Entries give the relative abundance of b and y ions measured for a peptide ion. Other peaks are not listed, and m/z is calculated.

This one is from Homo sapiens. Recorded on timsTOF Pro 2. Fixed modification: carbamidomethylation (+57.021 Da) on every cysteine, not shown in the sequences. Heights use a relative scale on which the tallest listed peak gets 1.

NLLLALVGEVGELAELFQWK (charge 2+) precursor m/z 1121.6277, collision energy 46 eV
341.218, 0.38 [b(3)]
454.302, 0.70 [b(4)]
461.251, 0.51 [y(3)]
525.340, 1.00 [b(5)]
608.319, 0.14 [y(4)]
638.424, 0.35 [b(6)]
721.403, 0.34 [y(5)]
737.492, 0.31 [b(7)]
794.513, 0.73 [b(8)]
921.483, 0.13 [y(7)]
923.556, 0.13 [b(9)]
1022.624, 0.27 [b(10)]
1163.609, 0.91 [y(9)]

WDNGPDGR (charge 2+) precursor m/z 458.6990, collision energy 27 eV
232.140, 0.34 [y(2)]
302.114, 0.31 [b(2)]
347.167, 0.10 [y(3)]
416.156, 0.22 [b(3)]
444.220, 0.37 [y(4)]
473.178, 0.15 [b(4)]
501.242, 0.40 [y(5)]
615.284, 1.00 [y(6)]
685.258, 0.16 [b(6)]
730.311, 0.73 [y(7)]
742.279, 0.17 [b(7)]

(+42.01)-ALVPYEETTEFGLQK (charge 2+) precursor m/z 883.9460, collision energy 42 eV
227.139, 1.00 [b(2)]
275.171, 0.30 [y(2)]
326.207, 0.39 [b(3)]
445.277, 0.51 [y(4)]
586.324, 0.39 [b(5)]
592.345, 0.15 [y(5)]
721.388, 0.16 [y(6)]
822.436, 0.32 [y(7)]
923.483, 0.27 [y(8)]
945.456, 0.26 [b(8)]
1052.526, 0.14 [y(9)]
1181.568, 0.43 [y(10)]
1344.632, 0.15 [y(11)]
1441.685, 0.86 [y(12)]

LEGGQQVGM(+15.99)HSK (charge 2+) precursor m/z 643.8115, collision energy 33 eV
234.145, 0.31 [y(2)]
371.204, 1.00 [y(3)]
575.261, 0.44 [y(5)]
674.329, 0.10 [y(6)]
712.362, 0.34 [b(7)]
769.384, 0.29 [b(8)]
802.388, 0.26 [y(7)]
1044.489, 0.10 [y(10)]

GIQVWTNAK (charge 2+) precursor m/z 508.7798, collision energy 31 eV
299.171, 0.26 [b(3)]
332.193, 0.72 [y(3)]
433.241, 0.30 [y(4)]
619.320, 0.72 [y(5)]
685.367, 0.41 [b(6)]
718.388, 0.25 [y(6)]
846.447, 1.00 [y(7)]

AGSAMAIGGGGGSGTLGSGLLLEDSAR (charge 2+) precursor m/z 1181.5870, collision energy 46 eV
287.135, 0.56 [b(4)]
333.188, 0.75 [y(3)]
418.175, 0.59 [b(5)]
448.215, 0.14 [y(4)]
489.213, 1.00 [b(6)]
577.258, 0.62 [y(5)]
602.297, 0.30 [b(7)]
659.318, 0.31 [b(8)]
690.342, 0.32 [y(6)]
716.340, 0.14 [b(9)]
773.361, 0.14 [b(10)]
803.426, 0.31 [y(7)]
887.404, 0.69 [b(12)]
916.510, 0.39 [y(8)]
1031.458, 0.41 [b(14)]
1060.563, 0.54 [y(10)]
1117.585, 0.17 [y(11)]
1302.611, 0.15 [b(17)]
1389.643, 0.32 [b(18)]

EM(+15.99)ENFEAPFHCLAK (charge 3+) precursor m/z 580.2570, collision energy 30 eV
277.085, 0.29 [b(2)]
331.234, 0.36 [y(3)]
388.200, 0.29 [y(6)(2+)]
406.128, 0.34 [b(3)]
436.726, 1.00 [y(7)(2+)]
472.245, 0.33 [y(8)(2+)]
491.265, 0.07 [y(4)]
520.171, 0.25 [b(4)]
536.766, 0.30 [y(9)(2+)]
610.300, 0.64 [y(10)(2+)]
628.324, 0.27 [y(5)]
667.239, 0.33 [b(5)]
667.322, 0.49 [y(11)(2+)]
731.843, 0.47 [y(12)(2+)]
775.392, 0.28 [y(6)]
796.282, 0.23 [b(6)]
872.445, 0.39 [y(7)]
943.482, 0.34 [y(8)]
1072.524, 0.18 [y(9)]

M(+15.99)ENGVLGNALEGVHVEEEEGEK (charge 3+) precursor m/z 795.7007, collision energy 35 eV
277.085, 0.23 [b(2)]
333.177, 0.25 [y(3)]
391.128, 0.40 [b(3)]
448.150, 0.53 [b(4)]
462.219, 0.29 [y(4)]
543.241, 0.77 [y(9)(2+)]
547.218, 1.00 [b(5)]
591.262, 0.35 [y(5)]
621.286, 0.36 [y(11)(2+)]
660.302, 0.41 [b(6)]
685.807, 0.41 [y(12)(2+)]
717.324, 0.43 [b(7)]
719.343, 0.10 [b(14)(2+)]
720.305, 0.43 [y(6)]
742.349, 0.48 [y(13)(2+)]
777.868, 0.55 [y(14)(2+)]
834.889, 0.39 [y(15)(2+)]
849.347, 0.23 [y(7)]
863.400, 0.84 [y(16)(2+)]
902.404, 0.10 [b(9)]
919.942, 0.61 [y(17)(2+)]
948.416, 0.11 [y(8)]
969.476, 0.46 [y(18)(2+)]
997.987, 0.30 [y(19)(2+)]
1055.008, 0.21 [y(20)(2+)]
1085.475, 0.23 [y(9)]
1119.995, 0.29 [b(21)(2+)]
1241.564, 0.10 [y(11)]
1483.691, 0.28 [y(13)]

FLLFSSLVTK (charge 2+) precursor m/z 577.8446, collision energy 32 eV
248.160, 0.13 [y(2)]
261.160, 0.40 [b(2)]
347.229, 0.07 [y(3)]
374.244, 0.24 [b(3)]
460.313, 0.14 [y(4)]
521.312, 0.06 [b(4)]
547.345, 0.18 [y(5)]
634.377, 0.55 [y(6)]
695.376, 0.06 [b(6)]
781.445, 1.00 [y(7)]
894.529, 0.79 [y(8)]
1007.614, 0.37 [y(9)]